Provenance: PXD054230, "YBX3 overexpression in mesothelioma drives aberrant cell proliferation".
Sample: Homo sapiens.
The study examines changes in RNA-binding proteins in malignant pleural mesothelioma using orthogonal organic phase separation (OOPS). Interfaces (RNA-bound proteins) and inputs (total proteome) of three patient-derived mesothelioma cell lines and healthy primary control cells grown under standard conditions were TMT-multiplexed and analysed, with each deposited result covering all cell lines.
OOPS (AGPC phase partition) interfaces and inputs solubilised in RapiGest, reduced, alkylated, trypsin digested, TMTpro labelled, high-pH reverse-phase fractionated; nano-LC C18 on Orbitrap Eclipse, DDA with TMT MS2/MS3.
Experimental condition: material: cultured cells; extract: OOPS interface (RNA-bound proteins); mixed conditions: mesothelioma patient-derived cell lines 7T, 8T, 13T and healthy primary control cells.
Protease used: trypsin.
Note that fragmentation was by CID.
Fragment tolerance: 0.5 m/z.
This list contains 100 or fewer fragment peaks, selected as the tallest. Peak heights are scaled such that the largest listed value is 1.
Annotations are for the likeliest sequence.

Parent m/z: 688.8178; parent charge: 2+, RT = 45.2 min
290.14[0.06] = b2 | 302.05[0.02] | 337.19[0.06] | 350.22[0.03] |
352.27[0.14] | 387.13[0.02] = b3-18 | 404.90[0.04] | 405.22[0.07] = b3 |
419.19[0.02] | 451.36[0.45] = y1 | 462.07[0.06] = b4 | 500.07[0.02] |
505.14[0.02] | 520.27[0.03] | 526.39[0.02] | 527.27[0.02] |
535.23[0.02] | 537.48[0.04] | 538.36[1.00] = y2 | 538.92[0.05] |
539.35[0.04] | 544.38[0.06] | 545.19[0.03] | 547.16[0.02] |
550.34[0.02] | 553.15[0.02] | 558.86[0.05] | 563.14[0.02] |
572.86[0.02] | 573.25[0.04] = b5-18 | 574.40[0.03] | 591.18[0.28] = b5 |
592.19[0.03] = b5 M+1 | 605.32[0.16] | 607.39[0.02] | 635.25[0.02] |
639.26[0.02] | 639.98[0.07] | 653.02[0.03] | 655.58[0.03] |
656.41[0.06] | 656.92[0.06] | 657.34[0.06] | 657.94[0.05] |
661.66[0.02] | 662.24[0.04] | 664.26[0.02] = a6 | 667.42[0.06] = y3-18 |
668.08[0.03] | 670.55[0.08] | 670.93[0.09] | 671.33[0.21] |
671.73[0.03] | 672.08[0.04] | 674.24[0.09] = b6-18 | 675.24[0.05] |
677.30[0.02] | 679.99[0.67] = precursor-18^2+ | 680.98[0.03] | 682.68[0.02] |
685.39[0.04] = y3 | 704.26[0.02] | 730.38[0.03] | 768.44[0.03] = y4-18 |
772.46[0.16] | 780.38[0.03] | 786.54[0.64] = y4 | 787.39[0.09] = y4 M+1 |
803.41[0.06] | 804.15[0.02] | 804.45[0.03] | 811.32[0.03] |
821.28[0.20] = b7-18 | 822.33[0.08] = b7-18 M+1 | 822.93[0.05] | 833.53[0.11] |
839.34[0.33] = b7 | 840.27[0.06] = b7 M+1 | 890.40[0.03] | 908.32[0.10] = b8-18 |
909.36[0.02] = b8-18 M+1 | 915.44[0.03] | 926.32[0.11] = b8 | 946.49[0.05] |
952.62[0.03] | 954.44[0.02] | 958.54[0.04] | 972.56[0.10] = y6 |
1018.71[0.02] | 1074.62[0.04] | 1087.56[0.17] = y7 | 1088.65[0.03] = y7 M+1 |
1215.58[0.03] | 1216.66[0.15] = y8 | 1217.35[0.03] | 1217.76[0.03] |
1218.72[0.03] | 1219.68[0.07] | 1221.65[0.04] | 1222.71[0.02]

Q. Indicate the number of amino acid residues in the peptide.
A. A total of 9 residues.

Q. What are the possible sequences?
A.
  C[Carbamidomethyl]EDGETFSK[TMTpro], confident

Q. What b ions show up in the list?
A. b2, b3, b4, b5, b7 and b8.

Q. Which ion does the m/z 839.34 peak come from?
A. The ion at m/z 839.34 is b7, corresponding to the first 7 residues (CEDGETF), charge 1+.

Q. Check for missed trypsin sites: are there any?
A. No, none.

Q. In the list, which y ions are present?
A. y1, y2, y3, y4, y6, y7 and y8.